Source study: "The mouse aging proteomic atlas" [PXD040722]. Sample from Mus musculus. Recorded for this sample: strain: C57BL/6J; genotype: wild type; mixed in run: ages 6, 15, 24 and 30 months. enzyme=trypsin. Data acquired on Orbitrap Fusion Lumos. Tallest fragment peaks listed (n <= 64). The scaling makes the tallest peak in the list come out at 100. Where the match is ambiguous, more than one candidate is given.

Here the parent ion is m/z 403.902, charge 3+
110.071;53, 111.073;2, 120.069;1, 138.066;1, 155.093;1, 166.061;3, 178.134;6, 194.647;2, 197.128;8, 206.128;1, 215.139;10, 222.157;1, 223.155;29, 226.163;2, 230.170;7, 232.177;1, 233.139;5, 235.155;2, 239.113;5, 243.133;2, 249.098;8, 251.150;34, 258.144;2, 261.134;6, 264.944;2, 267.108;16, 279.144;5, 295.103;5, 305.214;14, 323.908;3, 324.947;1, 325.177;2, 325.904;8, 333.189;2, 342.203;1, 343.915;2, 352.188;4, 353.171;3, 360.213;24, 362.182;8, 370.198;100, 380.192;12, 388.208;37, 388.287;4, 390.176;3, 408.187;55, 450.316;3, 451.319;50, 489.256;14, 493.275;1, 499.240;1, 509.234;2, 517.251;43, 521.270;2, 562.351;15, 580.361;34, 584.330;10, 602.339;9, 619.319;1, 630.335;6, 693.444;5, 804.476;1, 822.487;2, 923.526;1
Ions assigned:
451.319,y1 +K[TMTpro]
226.163,y1²⁺
580.361,y2 +E
693.444,y3 +L
822.487,y4 +E
251.150,b2 +HI
388.208,b3 +H
517.251,b4 +E
630.335,b5 +L
380.192,b6²⁺ +E
562.351,y2-H2O
804.476,y4-H2O
233.139,b2-H2O
370.198,b3-H2O
499.240,b4-H2O
223.155,a2
360.213,a3
489.256,a4
602.339,a5
215.139,internal-EL-CO
239.113,internal-HE-CO
243.133,internal-EL
249.098,internal-HE-H2O
267.108,internal-HE
493.275,internal-IHEL
509.234,internal-HELE
110.071,immonium H
305.214,tag ion
111.073,immonium H+i
Proposed sequence: HIHELEK[TMTpro]
Match probability: 98%
Competing matches: -
PTMs: a TMTpro tag on K7; Calculated mass: 1208.6838 Da; Explained intensity: 76%; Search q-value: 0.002; Residues whose order the peaks leave open: H1-I2